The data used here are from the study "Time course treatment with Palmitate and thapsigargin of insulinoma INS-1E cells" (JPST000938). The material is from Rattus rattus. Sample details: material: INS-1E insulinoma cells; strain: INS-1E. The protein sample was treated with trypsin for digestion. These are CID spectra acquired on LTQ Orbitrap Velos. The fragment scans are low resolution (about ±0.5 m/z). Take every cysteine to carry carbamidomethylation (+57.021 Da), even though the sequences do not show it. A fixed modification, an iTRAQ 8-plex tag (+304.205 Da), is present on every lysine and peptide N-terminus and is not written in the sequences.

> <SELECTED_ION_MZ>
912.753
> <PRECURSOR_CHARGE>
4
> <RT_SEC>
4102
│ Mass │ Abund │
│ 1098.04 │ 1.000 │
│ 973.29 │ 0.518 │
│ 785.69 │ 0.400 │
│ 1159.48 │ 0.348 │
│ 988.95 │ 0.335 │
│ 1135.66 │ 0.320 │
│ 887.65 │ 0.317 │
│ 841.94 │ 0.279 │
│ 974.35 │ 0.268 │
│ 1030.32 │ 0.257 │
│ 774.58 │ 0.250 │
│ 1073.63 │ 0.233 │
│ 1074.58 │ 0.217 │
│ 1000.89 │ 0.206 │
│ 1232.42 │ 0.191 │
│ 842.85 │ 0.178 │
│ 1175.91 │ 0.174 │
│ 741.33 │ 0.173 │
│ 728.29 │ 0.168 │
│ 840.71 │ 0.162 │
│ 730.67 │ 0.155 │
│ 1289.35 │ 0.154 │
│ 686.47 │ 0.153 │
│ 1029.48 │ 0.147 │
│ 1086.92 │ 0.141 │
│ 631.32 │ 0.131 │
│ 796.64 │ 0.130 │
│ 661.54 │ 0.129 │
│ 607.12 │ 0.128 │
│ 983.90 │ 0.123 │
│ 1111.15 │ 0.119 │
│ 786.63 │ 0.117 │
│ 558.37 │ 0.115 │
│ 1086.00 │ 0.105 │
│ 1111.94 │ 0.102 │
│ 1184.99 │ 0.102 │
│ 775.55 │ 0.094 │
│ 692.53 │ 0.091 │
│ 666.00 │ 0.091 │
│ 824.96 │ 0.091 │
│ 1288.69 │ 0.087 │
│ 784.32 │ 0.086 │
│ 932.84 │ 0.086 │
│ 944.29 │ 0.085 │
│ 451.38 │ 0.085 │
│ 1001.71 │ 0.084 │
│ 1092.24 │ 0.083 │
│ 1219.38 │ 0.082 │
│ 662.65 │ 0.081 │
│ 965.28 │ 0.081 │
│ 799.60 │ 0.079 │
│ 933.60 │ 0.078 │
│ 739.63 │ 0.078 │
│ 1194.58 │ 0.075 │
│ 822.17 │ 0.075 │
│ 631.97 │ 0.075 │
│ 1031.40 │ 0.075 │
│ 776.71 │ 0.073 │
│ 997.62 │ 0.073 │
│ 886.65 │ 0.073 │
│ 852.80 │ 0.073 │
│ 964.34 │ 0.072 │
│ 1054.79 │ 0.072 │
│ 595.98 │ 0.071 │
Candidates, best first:
1) GEGILISSEASELLDFIDNQGQVHVIQK - highly likely
Mods: only the fixed ones; Elemental formula: C147[13C]14H263N41[15N]2O52; Theoretical neutral mass: 3646.9668 Da; Observed mass: 3646.983 Da; Order not fixed by the main ion series: G1-I4, S7-E9, A10-E12, D15-F16, N19-Q20, G21-V25, I26-Q27
Ion assignments: 451.38 [y1], 595.98 [b9^2], 607.12 [y8^2], 661.54 [b4], 692.53 [y3], 728.29 [y10^2], 739.63 [b12^2], 774.58 [b5], 775.55 [b5 isotope], 785.69 [y11^2], 852.80 [b14^2], 887.65 [b6], 964.34 [y14-H2O^2], 973.29 [y14^2], 983.90 [b16^2], 1098.04 [b18^2]